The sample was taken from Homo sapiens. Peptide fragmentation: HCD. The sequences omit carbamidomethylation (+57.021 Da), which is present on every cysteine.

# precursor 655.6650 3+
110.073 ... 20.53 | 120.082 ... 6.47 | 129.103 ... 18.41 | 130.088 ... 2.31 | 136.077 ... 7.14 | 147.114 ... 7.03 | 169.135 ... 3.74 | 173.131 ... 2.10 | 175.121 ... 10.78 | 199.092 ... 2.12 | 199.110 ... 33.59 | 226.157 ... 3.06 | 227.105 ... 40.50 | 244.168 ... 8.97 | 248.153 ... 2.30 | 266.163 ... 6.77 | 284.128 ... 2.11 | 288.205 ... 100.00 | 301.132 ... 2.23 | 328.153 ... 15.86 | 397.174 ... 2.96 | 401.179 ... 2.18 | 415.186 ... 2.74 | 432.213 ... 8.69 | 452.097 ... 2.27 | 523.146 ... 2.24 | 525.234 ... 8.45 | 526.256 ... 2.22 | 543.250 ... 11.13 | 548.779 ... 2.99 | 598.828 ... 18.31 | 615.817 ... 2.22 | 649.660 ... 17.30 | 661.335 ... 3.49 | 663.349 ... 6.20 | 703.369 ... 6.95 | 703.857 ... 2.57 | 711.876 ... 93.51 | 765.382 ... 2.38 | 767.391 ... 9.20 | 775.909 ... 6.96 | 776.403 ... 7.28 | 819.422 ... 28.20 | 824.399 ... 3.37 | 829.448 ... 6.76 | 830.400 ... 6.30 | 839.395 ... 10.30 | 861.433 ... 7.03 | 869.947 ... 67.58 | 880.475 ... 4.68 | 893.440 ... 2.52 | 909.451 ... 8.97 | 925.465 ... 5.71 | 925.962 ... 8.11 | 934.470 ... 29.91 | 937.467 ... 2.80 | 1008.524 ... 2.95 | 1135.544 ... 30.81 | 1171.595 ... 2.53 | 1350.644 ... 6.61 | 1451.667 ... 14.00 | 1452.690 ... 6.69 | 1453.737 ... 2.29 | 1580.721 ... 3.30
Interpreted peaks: [(175.12, "y1"), (288.21, "y2"), (829.45, "y7"), (598.83, "y10^2"), (663.35, "y11^2"), (711.88, "y12^2"), (775.91, "y13^2"), (819.42, "y14^2"), (869.95, "y15^2"), (934.47, "y16^2"), (227.11, "b2"), (328.15, "b3"), (415.19, "b4"), (543.25, "b5"), (839.40, "b15^2"), (703.37, "y12-17^2"), (767.39, "y13-17^2"), (861.43, "y15-17^2"), (925.47, "y16-18^2"), (925.96, "y16-17^2"), (397.17, "b4-18"), (525.23, "b5-18"), (199.11, "a2"), (649.66, "precursor-18^3")]
Top candidate: PETSQPEPNRPSELDLR
Reliability: 99%
Mods: none
Formula: C82H133N25O31
Monoisotopic mass: 1963.9599 Da
Backbone bonds with an ion: 10 of 16
From protein: Gem-associated protein 5 (GEMIN5, Q8TEQ6)
Residues whose order the peaks leave open: P8-R10, P11-D15